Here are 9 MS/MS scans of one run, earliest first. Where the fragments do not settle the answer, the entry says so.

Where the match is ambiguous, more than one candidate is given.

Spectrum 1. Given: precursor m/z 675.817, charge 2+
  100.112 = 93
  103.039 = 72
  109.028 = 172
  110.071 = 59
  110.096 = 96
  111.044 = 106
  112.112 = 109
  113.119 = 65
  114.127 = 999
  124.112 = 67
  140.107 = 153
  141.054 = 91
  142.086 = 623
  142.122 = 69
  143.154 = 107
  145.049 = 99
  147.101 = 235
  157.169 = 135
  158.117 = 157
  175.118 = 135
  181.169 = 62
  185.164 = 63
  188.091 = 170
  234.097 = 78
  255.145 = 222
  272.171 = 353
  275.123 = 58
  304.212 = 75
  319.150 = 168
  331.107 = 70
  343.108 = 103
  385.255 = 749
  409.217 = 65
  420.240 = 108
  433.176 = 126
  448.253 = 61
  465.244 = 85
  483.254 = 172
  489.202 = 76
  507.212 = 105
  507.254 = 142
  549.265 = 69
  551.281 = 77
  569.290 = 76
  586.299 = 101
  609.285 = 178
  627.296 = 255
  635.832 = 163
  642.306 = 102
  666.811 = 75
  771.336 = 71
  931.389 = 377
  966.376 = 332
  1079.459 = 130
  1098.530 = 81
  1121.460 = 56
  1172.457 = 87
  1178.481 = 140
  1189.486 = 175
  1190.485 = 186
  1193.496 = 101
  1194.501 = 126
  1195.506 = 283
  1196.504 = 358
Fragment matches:
175.118 y1 +R
272.171 y2 +P
385.255 y3 +L
931.389 y7
420.240 b1 +[TMTpro]-D
966.376 b5
1079.459 b6 +L
255.145 y2-NH3
483.254 y4-NH3
666.811 prec-H2O 2+
Ranking: {"[TMTpro]-DSTY[Phospho]DLPR": "98%"}
Molecular formula: C49[13C]7H89N12[15N]2O22P
Monoisotopic mass: 1349.6189 Da
Taxon: Homo sapiens
Measured neutral mass: 1349.619 Da
Residues whose order the peaks leave open: S2-D5

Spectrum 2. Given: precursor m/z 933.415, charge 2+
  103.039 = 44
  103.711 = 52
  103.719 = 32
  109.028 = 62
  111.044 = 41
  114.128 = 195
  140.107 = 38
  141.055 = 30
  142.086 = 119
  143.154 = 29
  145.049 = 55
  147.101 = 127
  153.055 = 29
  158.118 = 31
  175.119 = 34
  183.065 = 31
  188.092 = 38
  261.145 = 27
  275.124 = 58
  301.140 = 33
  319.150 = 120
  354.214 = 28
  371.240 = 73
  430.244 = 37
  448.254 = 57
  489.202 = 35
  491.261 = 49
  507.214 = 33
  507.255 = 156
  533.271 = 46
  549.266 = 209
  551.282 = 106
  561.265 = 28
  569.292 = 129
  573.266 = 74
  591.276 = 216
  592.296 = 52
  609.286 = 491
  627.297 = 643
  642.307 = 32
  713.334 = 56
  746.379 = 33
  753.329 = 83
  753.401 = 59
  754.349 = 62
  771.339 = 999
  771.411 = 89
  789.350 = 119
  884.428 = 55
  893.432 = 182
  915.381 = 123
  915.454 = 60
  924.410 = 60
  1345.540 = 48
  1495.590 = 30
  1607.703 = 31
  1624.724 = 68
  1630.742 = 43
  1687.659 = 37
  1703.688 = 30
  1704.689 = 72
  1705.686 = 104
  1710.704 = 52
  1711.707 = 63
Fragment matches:
175.119 y1 +R
371.240 y3 +PV
1345.540 y11
1495.590 b10
354.214 y3-NH3
884.428 prec-H3PO4 2+
924.410 prec-H2O 2+
Ranking: {"[TMTpro]-SEGTY[Phospho]C[Carbamidomethyl]C[Carbamidomethyl]GPVPVR": "90%"}
Molecular formula: C69[13C]7H122N19[15N]2O27PS2
Monoisotopic mass: 1864.8174 Da
Taxon: Homo sapiens
Measured neutral mass: 1864.815 Da
Residues whose order the peaks leave open: S1-E2, G3-V10, P11-V12

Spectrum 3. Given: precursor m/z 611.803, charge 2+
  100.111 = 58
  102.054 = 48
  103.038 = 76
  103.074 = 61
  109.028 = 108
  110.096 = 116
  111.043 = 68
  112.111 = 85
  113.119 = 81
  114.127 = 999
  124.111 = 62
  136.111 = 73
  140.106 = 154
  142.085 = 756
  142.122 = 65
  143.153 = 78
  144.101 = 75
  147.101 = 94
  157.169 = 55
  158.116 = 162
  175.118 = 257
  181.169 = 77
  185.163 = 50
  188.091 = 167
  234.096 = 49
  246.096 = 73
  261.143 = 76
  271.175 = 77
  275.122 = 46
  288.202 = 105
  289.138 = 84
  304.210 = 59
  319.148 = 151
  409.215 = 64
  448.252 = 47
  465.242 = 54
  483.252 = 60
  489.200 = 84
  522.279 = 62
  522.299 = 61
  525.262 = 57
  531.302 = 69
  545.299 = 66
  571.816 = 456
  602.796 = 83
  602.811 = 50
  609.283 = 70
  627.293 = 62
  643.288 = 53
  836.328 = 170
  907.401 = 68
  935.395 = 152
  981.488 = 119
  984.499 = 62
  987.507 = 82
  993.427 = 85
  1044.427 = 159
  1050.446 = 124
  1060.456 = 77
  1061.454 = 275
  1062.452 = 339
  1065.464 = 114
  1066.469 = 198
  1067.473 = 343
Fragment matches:
175.118 y1 +R
288.202 y2 +L
836.328 b4
935.395 b5 +V
271.175 y2-NH3
907.401 a5
602.796 prec-H2O 2+
Ranking: {"[TMTpro]-AC[Carbamidomethyl]Y[Phospho]GVLR": "90%"}
Molecular formula: C44[13C]7H85N12[15N]2O16PS
Monoisotopic mass: 1221.5902 Da
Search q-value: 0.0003
Taxon: Homo sapiens
Measured neutral mass: 1221.591 Da
Residues whose order the peaks leave open: A1-G4

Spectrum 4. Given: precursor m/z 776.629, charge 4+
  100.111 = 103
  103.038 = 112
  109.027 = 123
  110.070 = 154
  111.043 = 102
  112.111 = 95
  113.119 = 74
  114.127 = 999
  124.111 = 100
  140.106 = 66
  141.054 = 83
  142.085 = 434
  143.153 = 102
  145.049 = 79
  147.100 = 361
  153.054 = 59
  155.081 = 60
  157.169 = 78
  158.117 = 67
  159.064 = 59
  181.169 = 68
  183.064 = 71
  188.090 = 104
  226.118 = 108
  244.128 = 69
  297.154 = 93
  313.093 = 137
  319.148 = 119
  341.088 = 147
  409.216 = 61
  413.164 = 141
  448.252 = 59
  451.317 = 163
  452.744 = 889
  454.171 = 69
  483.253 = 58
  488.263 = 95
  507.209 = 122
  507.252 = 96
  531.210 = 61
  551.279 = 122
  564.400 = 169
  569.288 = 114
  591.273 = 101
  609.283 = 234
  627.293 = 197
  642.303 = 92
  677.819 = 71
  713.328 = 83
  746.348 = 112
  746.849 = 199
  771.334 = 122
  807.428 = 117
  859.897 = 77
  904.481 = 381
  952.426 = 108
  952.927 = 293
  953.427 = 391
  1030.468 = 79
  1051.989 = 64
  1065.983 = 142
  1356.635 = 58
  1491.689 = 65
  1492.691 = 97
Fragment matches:
451.317 y1 +K[TMTpro]
564.400 y2 +L
807.428 y3 +Y[Phospho]
904.481 y4 +P
452.744 y4 2+
488.263 y5 2+ +A
677.819 b8 2+
1491.689 b9 +H
746.348 b9 2+
952.426 b13 2+
226.118 int PGA
297.154 int PGAA
413.164 int PEAD
454.171 int PY[Phospho]L
110.070 Imm-H
746.849 b9 2+ iso1
1492.691 b9 iso1
Ranking: {"[TMTpro]-YC[Carbamidomethyl]RPESQEHPEADPGAAPY[Phospho]LK[TMTpro]": "90%"}
Molecular formula: C121[13C]14H206N31[15N]4O44PS
Monoisotopic mass: 3102.4767 Da
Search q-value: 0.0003
Taxon: Homo sapiens
Measured neutral mass: 3102.487 Da
Residues whose order the peaks leave open: Y1-E8, P10-D13, P14-A16

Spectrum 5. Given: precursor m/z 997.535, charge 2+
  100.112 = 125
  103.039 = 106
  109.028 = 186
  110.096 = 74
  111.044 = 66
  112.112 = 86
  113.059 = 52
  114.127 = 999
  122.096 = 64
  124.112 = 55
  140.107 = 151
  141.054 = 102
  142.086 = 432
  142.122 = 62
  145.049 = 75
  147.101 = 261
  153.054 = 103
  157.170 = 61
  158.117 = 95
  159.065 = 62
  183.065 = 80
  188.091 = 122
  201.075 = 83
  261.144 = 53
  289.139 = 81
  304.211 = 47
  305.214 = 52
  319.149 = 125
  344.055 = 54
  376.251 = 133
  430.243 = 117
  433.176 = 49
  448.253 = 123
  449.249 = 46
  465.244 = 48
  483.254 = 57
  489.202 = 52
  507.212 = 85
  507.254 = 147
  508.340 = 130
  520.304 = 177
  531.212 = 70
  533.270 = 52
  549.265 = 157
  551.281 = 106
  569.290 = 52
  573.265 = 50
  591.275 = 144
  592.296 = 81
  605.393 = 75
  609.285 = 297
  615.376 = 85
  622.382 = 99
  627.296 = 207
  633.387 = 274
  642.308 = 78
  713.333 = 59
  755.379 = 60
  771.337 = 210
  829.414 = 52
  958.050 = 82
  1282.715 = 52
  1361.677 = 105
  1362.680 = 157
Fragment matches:
508.340 y2 +GK[TMTpro]
622.382 y3 +N
1361.677 y9
376.251 b1 +[TMTpro]-A
520.304 b3 +GS
633.387 b4 +L
615.376 b4-H2O
605.393 a4
305.214 intact tag
1362.680 y9 iso1
Ranking: {"[TMTpro]-AGSLPNY[Phospho]ATINGK[TMTpro]": "85%"}
Molecular formula: C73[13C]14H143N18[15N]4O28P
Monoisotopic mass: 1993.0531 Da
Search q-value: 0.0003
Taxon: Homo sapiens
Measured neutral mass: 1993.055 Da
Residues whose order the peaks leave open: G2-S3, P5-I10, G12-K13

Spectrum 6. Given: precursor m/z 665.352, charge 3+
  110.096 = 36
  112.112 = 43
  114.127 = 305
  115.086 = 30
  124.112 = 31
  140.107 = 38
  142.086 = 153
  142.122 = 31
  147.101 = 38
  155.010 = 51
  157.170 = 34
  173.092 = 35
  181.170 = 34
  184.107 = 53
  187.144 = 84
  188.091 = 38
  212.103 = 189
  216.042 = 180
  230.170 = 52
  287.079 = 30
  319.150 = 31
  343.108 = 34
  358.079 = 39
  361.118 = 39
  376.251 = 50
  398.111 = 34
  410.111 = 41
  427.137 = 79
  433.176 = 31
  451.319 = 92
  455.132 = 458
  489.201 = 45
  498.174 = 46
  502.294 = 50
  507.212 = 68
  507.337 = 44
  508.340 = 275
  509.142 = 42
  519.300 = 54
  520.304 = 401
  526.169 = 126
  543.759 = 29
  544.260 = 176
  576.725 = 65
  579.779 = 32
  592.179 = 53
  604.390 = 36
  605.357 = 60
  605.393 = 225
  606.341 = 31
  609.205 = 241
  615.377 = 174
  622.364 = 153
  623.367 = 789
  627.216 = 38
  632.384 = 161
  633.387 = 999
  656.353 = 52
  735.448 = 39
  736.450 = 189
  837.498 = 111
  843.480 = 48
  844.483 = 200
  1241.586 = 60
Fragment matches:
451.319 y1 +K[TMTpro]
623.367 y3 +GD
736.450 y4 +L
837.498 y5 +T
376.251 b1 +[TMTpro]-A
605.357 y3-H2O
606.341 y3-NH3
Ranking: {"[TMTpro]-AT[Phospho]DTLDRTLGDK[TMTpro]": "40%", "[TMTpro]-ATDT[Phospho]LDRTLGDK[TMTpro]": "40%", "[TMTpro]-AGSLPNY[Phospho]ATINGK[TMTpro]": "10%"}
Measured neutral mass: 1993.034 Da

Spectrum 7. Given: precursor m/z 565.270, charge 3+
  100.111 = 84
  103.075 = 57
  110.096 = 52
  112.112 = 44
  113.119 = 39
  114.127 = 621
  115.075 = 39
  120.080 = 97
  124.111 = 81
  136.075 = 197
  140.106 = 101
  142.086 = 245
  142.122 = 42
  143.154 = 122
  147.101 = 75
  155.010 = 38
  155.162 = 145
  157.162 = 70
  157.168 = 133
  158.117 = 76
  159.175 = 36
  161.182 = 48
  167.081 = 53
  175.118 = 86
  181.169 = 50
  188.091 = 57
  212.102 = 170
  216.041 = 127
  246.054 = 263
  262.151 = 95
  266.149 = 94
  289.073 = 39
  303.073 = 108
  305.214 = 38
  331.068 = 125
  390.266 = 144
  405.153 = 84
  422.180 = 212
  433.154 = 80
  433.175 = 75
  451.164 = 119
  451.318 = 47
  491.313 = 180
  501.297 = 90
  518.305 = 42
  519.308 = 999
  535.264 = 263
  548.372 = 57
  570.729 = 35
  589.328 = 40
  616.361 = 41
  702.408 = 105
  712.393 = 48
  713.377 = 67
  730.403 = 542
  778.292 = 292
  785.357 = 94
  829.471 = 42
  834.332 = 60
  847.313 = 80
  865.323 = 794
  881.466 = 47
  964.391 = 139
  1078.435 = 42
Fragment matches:
175.118 y1 +R
262.151 y2 +S
616.361 y5 +RTP
829.471 y7 +RG
865.323 b4
1078.435 b6 +RG
847.313 b4-H2O
136.075 Imm-Y
216.041 Imm-Y(ph)
305.214 intact tag
Ranking: {"[TMTpro]-SDY[Phospho]DRGRTPSR": "90%"}
Molecular formula: C60[13C]7H110N21[15N]2O26P
Monoisotopic mass: 1692.7906 Da
Taxon: Homo sapiens
Measured neutral mass: 1692.788 Da
Residues whose order the peaks leave open: S1-D4, R5-G6, R7-P9

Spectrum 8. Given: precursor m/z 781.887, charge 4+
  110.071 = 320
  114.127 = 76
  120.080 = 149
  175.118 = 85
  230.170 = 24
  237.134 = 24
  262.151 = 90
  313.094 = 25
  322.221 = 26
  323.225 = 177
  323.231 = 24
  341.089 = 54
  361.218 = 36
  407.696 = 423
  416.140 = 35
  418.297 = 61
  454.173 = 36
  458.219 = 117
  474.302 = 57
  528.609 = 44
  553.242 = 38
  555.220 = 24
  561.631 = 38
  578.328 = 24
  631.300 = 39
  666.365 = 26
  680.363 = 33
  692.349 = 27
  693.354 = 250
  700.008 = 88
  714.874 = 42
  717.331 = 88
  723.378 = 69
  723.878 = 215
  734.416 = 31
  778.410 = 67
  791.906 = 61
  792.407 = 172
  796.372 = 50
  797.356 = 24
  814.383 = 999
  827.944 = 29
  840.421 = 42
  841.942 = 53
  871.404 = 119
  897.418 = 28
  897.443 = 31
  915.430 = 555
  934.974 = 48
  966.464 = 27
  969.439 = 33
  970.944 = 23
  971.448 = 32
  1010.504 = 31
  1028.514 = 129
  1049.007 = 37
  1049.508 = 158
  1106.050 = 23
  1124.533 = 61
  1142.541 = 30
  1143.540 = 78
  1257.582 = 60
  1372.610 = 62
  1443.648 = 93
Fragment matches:
175.118 y1 +R
840.421 y6
1142.541 y9 +SSQ
1257.582 y10 +D
1372.610 y11 +D
1124.533 y9-H2O
120.080 Imm-F
Ranking: {"[TMTpro]-DFSPK[TMTpro]NVIY[Phospho]DDSSQYLIM[Oxidation]ER": "75%", "[TMTpro]-DFS[Phospho]PK[TMTpro]NVIYDDSSQYLIM[Oxidation]ER": "15%"}
Taxon: Homo sapiens
Measured neutral mass: 3123.519 Da

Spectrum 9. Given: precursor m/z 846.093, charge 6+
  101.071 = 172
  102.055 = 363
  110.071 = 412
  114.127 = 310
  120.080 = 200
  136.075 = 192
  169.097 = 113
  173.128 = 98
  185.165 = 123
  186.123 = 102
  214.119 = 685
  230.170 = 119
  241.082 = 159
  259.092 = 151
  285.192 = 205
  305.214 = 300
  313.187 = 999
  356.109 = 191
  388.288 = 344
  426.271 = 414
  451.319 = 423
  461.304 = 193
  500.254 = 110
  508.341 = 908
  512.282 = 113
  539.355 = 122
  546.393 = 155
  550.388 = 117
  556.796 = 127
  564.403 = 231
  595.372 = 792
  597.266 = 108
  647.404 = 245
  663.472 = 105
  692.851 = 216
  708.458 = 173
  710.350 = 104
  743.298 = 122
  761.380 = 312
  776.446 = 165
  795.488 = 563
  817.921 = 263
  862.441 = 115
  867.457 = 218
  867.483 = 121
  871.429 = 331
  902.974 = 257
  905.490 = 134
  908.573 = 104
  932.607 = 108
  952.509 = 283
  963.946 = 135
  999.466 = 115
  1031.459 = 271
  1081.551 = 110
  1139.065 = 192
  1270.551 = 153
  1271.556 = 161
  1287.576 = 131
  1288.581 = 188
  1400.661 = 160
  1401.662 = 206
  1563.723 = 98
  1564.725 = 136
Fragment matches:
451.319 y1 +K[TMTpro]
508.341 y2 +G
595.372 y3 +S
708.458 y4 +I
795.488 y5 +S
908.573 y6 +L
862.441 b6
500.254 b7 2+ +H
556.796 b8 2+ +I
692.851 b11 2+ +SGQ
761.380 b12 2+ +H
817.921 b13 2+ +L
867.457 b14 2+ +V
902.974 b15 2+ +A
952.509 b16 2+ +V
1081.551 b18 2+ +EE
1139.065 b19 2+ +D
647.404 int DVK[TMTpro]
776.446 int EDVK[TMTpro]
101.071 Imm-Q
102.055 Imm-E
110.071 Imm-H
305.214 intact tag
Ranking: {"[TMTpro]-C[Carbamidomethyl]GSGPVHISGQHLVAVEEDAES[Phospho]EDEEEEDVK[TMTpro]LLSISGK[TMTpro]": "90%"}
Molecular formula: C194[13C]21H348N49[15N]6O80PS
Monoisotopic mass: 5070.4838 Da
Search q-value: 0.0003
Taxon: Homo sapiens
Measured neutral mass: 5070.514 Da
Residues whose order the peaks leave open: C1-V6, S9-Q11, A20-L32

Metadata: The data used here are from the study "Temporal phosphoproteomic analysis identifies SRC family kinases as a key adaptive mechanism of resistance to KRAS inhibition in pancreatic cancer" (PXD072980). Sample species: Homo sapiens. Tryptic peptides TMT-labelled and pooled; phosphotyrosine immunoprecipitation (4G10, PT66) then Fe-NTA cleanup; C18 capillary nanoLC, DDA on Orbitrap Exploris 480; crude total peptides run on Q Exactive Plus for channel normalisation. Recorded for this sample: strain: SW1990; material: pancreatic cancer cells. Digestion of the proteins employed trypsin. Data were collected with HCD fragmentation on Orbitrap Exploris 480.